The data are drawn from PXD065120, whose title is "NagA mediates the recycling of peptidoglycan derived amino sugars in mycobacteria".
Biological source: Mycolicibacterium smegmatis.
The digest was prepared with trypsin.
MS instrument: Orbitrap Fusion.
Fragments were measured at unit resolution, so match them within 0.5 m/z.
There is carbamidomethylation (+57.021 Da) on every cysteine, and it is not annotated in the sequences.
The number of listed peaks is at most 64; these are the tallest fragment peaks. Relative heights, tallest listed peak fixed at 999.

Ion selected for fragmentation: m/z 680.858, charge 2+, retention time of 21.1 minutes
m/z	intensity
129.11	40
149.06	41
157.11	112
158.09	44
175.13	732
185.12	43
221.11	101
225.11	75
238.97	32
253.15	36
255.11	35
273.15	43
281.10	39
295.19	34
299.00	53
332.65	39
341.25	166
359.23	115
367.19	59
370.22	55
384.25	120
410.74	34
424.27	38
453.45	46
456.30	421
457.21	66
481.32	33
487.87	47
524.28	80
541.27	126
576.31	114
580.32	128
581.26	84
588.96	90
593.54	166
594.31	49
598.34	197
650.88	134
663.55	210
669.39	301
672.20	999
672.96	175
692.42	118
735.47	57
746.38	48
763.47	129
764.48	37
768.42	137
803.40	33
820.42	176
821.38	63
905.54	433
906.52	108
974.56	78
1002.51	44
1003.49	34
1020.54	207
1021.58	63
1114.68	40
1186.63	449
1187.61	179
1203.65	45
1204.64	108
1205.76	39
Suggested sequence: ALRDHVAGPGPDR
Posterior probability: 99%
Could also be: n/a
PTMs: none; Formula: C57H93N21O18; Calculated mass: 1359.7007 Da; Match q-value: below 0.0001; Protein match: Histidine ammonia-lyase (hutH, A0QRN7); Protein's organism: Mycolicibacterium smegmatis; Precursor neutral mass: 1359.701 Da
Marked peaks:
129.11	40	?
149.06	41	?
157.11	112	y1-H2O or a2
158.09	44	?
175.13	732	y1
185.12	43	b2
221.11	101	?
225.11	75	?
238.97	32	?
253.15	36	?
255.11	35	?
273.15	43	y2-NH3
281.10	39	?
295.19	34	?
299.00	53	?
332.65	39	?
341.25	166	b3
359.23	115	?
367.19	59	?
370.22	55	y3-NH3
384.25	120	?
410.74	34	?
424.27	38	?
453.45	46	y9++
456.30	421	b4
457.21	66	b4 13C
481.32	33	?
487.87	47	?
524.28	80	y5-NH3
541.27	126	y5
576.31	114	b5-NH3
580.32	128	y6-H2O
581.26	84	?
588.96	90	y11++
593.54	166	?
594.31	49	?
598.34	197	y6
650.88	134	?
663.55	210	?
669.39	301	y7
672.20	999	prec-H2O++
672.96	175	?
692.42	118	b6
735.47	57	a7
746.38	48	b7-NH3
763.47	129	b7
764.48	37	b7 13C
768.42	137	y8
803.40	33	b8-NH3
820.42	176	b8
821.38	63	b8 13C
905.54	433	y9
906.52	108	y9 13C
974.56	78	b10
1002.51	44	y10-H2O
1003.49	34	?
1020.54	207	y10
1021.58	63	y10 13C
1114.68	40	?
1186.63	449	b12
1187.61	179	b12 13C
1203.65	45	?
1204.64	108	?
1205.76	39	?